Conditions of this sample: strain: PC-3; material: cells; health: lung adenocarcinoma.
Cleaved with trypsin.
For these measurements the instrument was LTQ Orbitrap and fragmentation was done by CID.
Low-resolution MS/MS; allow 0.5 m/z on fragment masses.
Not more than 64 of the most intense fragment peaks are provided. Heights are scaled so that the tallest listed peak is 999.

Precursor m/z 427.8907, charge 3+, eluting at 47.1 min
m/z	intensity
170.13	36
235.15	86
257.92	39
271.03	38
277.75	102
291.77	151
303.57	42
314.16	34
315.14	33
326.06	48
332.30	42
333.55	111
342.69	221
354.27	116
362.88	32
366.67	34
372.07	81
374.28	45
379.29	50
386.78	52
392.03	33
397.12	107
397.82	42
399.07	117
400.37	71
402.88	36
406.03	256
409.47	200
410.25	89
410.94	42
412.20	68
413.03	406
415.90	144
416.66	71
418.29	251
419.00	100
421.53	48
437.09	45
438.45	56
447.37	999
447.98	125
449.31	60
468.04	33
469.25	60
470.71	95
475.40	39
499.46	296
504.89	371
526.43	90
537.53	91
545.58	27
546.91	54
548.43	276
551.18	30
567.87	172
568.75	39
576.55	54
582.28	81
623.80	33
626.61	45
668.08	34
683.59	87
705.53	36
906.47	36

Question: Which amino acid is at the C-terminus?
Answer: Lysine, symbol K.

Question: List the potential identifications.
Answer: {"WSDPITLHQGK": 0.99}

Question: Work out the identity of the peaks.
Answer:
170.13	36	unassigned
235.15	86	y4^2+
257.92	39	unassigned
271.03	38	unassigned
277.75	102	unassigned
291.77	151	y5^2+
303.57	42	unassigned
314.16	34	y3-H2O
315.14	33	unassigned
326.06	48	unassigned
332.30	42	y3
333.55	111	unassigned
342.69	221	y6^2+
354.27	116	unassigned
362.88	32	unassigned
366.67	34	unassigned
372.07	81	unassigned
374.28	45	unassigned
379.29	50	unassigned
386.78	52	unassigned
392.03	33	unassigned
397.12	107	unassigned
397.82	42	unassigned
399.07	117	y7^2+
400.37	71	unassigned
402.88	36	unassigned
406.03	256	unassigned
409.47	200	unassigned
410.25	89	unassigned
410.94	42	unassigned
412.20	68	unassigned
413.03	406	unassigned
415.90	144	unassigned
416.66	71	unassigned
418.29	251	unassigned
419.00	100	unassigned
421.53	48	unassigned
437.09	45	unassigned
438.45	56	unassigned
447.37	999	y8^2+
447.98	125	unassigned
449.31	60	unassigned
468.04	33	unassigned
469.25	60	y4
470.71	95	unassigned
475.40	39	unassigned
499.46	296	unassigned
504.89	371	y9^2+
526.43	90	unassigned
537.53	91	unassigned
545.58	27	unassigned
546.91	54	unassigned
548.43	276	y10^2+
551.18	30	unassigned
567.87	172	unassigned
568.75	39	unassigned
576.55	54	unassigned
582.28	81	y5
623.80	33	unassigned
626.61	45	unassigned
668.08	34	unassigned
683.59	87	y6
705.53	36	unassigned
906.47	36	unassigned

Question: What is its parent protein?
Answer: Isoform 3 of Uroplakin-3b (UPK3B, Q9BT76-3), residues 172 to 182.